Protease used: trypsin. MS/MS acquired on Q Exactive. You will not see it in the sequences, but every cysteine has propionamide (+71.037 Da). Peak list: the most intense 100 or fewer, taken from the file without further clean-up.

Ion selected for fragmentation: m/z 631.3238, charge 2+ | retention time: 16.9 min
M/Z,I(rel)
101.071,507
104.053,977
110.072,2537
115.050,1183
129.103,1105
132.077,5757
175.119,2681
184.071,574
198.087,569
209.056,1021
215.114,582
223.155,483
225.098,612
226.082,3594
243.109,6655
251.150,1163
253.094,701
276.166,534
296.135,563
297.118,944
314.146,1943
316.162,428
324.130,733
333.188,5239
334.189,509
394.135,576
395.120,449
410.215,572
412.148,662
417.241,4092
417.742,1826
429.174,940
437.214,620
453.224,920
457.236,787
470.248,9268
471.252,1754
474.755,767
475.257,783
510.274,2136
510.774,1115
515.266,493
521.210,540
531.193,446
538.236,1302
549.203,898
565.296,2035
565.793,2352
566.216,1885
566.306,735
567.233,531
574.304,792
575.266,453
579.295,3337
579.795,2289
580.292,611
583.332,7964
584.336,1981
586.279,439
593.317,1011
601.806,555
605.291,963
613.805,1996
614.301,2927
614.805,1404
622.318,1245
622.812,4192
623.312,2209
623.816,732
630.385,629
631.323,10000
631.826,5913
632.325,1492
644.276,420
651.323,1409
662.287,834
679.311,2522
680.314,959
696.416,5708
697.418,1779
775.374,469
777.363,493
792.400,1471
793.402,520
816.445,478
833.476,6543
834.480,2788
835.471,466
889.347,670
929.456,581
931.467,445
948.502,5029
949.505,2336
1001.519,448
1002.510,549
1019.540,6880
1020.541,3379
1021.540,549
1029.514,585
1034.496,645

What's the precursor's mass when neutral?
Computed: 1260.633 Da. Method: (m/z − 1.00728) × 2.

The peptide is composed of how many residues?
Number of residues: 11.

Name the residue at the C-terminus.
Arginine [R].

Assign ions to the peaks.
m/z 631.323: parent²⁺
m/z 470.248: y4
m/z 583.332: y5
m/z 1019.540: y9
m/z 243.109: b2
m/z 833.476: y7
m/z 631.826: parent²⁺ M+1
m/z 696.416: y6
m/z 333.188: y3
m/z 948.502: y8
m/z 622.812: parent-NH3²⁺
m/z 417.241: y7²⁺
m/z 226.082: b2-NH3
m/z 1020.541: y9 M+1
m/z 834.480: y7 M+1
m/z 175.119: y1
m/z 110.072: Imm-H
m/z 679.311: b6
m/z 565.793: y10-NH3²⁺
m/z 949.505: y8 M+1
m/z 623.312: parent-NH3²⁺ M+1
m/z 510.274: y9²⁺
m/z 565.296: y10-H2O²⁺
m/z 584.336: y5 M+1
m/z 314.146: b3
m/z 417.742: y7²⁺ M+1
m/z 697.418: y6 M+1
m/z 471.252: y4 M+1
m/z 632.325: parent²⁺ M+2
m/z 792.400: b7
m/z 651.323: a6
m/z 622.318: parent-H2O²⁺
m/z 251.150: internal HL
m/z 510.774: y9²⁺ M+1
m/z 680.314: b6 M+1
m/z 297.118: b3-NH3
m/z 429.174: b4
m/z 453.224: y4-NH3
m/z 549.203: b5-NH3
m/z 662.287: b6-NH3
m/z 574.304: y10²⁺
m/z 475.257: y8²⁺ M+1
m/z 474.755: y8²⁺
m/z 324.130: internal ADH
m/z 623.816: parent-NH3²⁺ M+2
m/z 253.094: internal DH
m/z 412.148: b4-NH3
m/z 437.214: internal ADHL
m/z 225.098: b2-H2O
m/z 215.114: a2
m/z 929.456: b8
m/z 296.135: b3-H2O
m/z 1002.510: y9-NH3
m/z 1021.540: y9 M+2
m/z 276.166: y2
m/z 793.402: b7 M+1
m/z 334.189: y3 M+1
m/z 101.071: Imm-Q
m/z 223.155: internal HL-CO
m/z 816.445: y7-NH3
m/z 775.374: b7-NH3
m/z 931.467: y8-NH3
m/z 316.162: y3-NH3

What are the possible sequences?
NQADHLIHGTR (prob. 0.99)

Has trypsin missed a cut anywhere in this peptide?
None were missed.

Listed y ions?
y1, y2, y3, y4, y5, y6, y7, y8, y9 and y10.